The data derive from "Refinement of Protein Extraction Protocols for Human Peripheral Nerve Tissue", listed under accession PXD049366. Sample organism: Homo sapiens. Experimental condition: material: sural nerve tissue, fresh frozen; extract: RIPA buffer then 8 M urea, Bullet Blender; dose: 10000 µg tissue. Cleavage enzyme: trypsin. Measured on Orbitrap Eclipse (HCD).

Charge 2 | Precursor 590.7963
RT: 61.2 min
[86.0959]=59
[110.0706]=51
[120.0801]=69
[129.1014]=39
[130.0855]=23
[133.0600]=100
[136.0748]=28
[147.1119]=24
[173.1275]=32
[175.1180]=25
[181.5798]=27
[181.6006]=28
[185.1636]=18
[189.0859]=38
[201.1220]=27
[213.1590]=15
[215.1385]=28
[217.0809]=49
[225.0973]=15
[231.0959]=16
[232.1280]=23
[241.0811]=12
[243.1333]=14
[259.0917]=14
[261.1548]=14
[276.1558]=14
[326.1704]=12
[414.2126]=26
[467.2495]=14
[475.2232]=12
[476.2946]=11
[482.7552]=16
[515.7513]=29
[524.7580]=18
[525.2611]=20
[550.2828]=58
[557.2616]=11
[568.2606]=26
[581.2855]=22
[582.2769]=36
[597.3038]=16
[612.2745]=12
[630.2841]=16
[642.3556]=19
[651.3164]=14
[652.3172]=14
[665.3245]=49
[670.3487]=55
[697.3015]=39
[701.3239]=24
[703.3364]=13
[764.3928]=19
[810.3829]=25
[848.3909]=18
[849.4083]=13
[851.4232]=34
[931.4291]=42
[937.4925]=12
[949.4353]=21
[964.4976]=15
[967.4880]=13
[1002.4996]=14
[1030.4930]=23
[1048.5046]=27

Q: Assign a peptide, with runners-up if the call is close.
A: SEISVGAEFNK
Reliability: 99%

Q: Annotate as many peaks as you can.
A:
* 120.0801 = Imm-F
* 86.0959 = Imm-L/I
* 665.3245 = y6
* 217.0809 = b2
* 129.1014 = y1-H2O
* 189.0859 = a2
* 582.2769 = prec-NH3++
* 851.4232 = y8
* 147.1119 = y1
* 130.0855 = y1-NH3
* 764.3928 = y7
* 482.7552 = y9++
* 964.4976 = y9
* 261.1548 = y2

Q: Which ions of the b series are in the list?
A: b2.

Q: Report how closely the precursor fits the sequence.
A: A theoretical m/z of 590.7959 puts the error at +0.7 ppm.